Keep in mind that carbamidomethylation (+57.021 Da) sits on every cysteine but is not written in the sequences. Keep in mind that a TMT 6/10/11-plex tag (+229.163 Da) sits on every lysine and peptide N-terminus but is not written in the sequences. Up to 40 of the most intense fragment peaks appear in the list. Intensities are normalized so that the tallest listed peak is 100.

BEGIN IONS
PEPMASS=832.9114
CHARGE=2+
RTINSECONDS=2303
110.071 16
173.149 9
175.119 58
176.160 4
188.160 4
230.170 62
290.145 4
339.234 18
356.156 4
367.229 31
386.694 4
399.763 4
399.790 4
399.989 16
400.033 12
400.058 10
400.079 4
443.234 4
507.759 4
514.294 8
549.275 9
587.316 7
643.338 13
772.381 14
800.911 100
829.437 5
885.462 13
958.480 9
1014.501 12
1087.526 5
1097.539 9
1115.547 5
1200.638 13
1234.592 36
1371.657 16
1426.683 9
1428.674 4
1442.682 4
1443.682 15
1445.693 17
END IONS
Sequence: HFEELETIM[+15.9949]DR
Match confidence: very high, 99%
Mods: oxidation on M9
Share of listed intensity explained: 74%
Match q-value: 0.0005
Peaks accounted for: Imm-H = 110.071, y1 = 175.119, cleaved tag = 230.170, y2 = 290.145, a1 = 339.234, b1 = 367.229, b5++ = 443.234, b6++ = 507.759, b2 = 514.294, b7-H2O++ = 549.275, y5-CH4SO = 587.316, b3 = 643.338, b4 = 772.381, p-CH4SO++ = 800.911, y7-CH4SO = 829.437, b5 = 885.462, y8-CH4SO = 958.480, b6 = 1014.501, y9-CH4SO = 1087.526, b7-H2O = 1097.539, b7 = 1115.547, y10-CH4SO = 1234.592

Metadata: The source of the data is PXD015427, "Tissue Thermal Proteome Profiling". Taxonomy: Rattus norvegicus. The sample was digested using trypsin. Instrument = Q Exactive; fragmentation = HCD.